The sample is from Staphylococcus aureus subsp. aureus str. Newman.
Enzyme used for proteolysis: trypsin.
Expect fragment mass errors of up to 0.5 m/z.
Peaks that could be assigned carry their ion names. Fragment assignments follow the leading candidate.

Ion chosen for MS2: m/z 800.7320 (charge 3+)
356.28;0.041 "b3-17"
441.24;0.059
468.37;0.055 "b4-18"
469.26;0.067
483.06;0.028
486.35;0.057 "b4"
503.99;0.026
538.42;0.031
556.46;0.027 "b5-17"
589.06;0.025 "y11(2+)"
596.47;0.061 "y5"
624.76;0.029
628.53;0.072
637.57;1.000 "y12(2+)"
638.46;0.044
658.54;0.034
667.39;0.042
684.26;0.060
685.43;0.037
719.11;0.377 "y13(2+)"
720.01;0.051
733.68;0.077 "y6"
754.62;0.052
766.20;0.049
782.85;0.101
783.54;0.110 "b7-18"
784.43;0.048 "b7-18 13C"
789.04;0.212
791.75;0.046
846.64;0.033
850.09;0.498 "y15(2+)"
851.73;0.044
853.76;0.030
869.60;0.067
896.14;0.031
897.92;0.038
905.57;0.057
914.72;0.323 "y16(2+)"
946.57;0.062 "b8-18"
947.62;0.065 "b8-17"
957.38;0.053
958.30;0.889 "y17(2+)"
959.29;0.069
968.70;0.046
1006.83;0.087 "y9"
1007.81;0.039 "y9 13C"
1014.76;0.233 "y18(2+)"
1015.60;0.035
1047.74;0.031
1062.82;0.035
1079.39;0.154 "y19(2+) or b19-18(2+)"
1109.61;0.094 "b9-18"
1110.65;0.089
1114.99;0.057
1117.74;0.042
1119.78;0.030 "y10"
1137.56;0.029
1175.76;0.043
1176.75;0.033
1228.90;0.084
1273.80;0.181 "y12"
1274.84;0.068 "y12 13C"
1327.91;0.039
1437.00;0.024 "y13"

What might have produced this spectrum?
{"QDEISEVYYPGLTATHLEQAK(+8)": "99%"}

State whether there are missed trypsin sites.
Zero.

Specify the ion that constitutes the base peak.
mz=637.57; ion=y12(2+); description=the last 12 residues (PGLTATHLEQAK), charge 2+

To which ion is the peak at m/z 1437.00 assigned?
That's y13 at m/z 1437.00, in other words the last 13 residues (YPGLTATHLEQAK), charge 1+.

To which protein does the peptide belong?
cysteine-S-conjugate beta-lyase (metC, A0A114BCS3), residues 267 to 287.